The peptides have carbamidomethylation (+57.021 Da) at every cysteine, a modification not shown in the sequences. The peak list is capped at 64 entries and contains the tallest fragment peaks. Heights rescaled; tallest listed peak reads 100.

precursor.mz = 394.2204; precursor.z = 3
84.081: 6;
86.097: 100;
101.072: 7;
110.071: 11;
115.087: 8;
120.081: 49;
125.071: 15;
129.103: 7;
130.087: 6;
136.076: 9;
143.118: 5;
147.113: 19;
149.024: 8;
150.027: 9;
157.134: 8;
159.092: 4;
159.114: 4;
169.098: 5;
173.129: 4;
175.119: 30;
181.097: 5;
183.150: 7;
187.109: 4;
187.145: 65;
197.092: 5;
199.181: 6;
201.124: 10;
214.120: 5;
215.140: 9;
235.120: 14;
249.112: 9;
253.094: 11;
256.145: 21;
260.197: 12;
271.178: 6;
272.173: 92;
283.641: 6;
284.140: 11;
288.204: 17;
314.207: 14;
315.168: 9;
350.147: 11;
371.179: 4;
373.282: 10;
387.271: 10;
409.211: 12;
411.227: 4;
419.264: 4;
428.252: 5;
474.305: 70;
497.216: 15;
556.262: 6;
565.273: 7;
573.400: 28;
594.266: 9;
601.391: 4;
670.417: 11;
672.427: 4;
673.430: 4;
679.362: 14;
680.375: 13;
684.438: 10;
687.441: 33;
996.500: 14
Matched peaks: 86.097 immonium L/I; 110.071 immonium H; 120.081 immonium F; 175.119 y(1); 249.112 b(4)^2; 271.178 y(2)-NH3; 288.204 y(2); 350.147 int. PHD; 387.271 y(3); 474.305 y(4); 497.216 b(4); 594.266 b(5); 684.438 y(6)
Assignment: FPHDPLSVLR
Confidence in the match: almost certain, 99%
Lower-ranked matches: none in contention
Mods: none
Molecular formula: C55H85N15O14
Calculated mass: 1179.6400 Da
Mass error: -0.6 ppm
From protein: Multidrug efflux transporter transcriptional repressor AcrR (acrR, A0A7H8UJW9)
Location: 81-90
Organism: Enterobacter cloacae
Observed mass: 1179.639 Da

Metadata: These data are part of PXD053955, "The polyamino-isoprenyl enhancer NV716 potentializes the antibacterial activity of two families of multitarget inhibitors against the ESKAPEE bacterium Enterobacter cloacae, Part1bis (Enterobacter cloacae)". The biological material was derived from Enterobacter cloacae. The sample: strain: ATCC 23355; material: cell lysate; extract: streptavidin enrichment of click-labelled proteins. Proteolytic enzyme: trypsin. Source instrument: Q Exactive Plus. The peak lists were processed by MaxQuant, which moves fragments of known charge to their 1+ m/z.